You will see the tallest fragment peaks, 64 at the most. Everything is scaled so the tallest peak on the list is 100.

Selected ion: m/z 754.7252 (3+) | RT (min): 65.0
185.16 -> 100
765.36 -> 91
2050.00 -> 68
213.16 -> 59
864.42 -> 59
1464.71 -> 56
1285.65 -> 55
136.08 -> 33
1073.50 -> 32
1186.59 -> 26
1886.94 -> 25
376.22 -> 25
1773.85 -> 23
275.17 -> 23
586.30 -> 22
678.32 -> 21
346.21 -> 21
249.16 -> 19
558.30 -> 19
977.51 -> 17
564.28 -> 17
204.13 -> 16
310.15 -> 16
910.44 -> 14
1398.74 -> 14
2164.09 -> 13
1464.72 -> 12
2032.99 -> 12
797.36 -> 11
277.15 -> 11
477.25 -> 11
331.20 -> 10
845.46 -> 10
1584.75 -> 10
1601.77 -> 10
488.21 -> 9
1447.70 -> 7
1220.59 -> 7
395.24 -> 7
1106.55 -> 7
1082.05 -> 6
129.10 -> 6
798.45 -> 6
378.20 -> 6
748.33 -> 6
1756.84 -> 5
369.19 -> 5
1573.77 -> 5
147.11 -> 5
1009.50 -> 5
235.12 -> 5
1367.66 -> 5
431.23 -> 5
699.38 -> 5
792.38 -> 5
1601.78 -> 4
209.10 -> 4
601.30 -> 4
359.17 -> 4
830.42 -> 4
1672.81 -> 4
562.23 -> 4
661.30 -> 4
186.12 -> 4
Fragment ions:
y1	147.11
y2	204.13
y3	275.17
y4	346.21
y5	477.25
y6	564.28
y7	678.32
y8	765.36
y9	864.42
y10	977.51
y11	1106.55
y12	1220.59
y13	1367.66
y14	1464.71
y15	1601.77
y16	1672.81
y17	1773.85
y18	1886.94
y19	2050.00
y20(2+)	1082.05
b2	213.16
b3	376.22
b7	798.45
b11	1285.65
b12	1398.74
y1-H2O	129.10
y2-H2O	186.12
y7-NH3	661.30
y8-NH3	748.33
y15-NH3	1584.75
y15-H2O(2+)	792.38
y17-NH3	1756.84
y19-NH3	2032.99
a2	185.16
int. AH	209.10
int. HP	235.12
int. LY-CO	249.16
int. LY	277.15
int. TAH	310.15
int. PFN	359.17
int. YIT	378.20
int. PFNE	488.21
int. PFNEL	601.30
immonium Y	136.08
Sequences that fit:
  VLYITAHPFNELVSNSMAAGK, 99%
PTMs: none; Theoretical neutral mass: 2261.1514 Da; Matched intensity: 81%; Bond coverage: 20 of 20; Protein: FMN-dependent NADH:quinone oxidoreductase (azoR, Q932K5); Precursor neutral mass: 2261.154 Da; Stretches of unproven order: none

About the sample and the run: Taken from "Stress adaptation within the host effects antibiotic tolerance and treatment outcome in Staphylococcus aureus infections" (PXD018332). Sample origin: Staphylococcus aureus. Conditions of this sample: extract: insoluble protein fraction, trypsin digest. The peptides come from proteins digested with trypsin. Instrument: Q Exactive.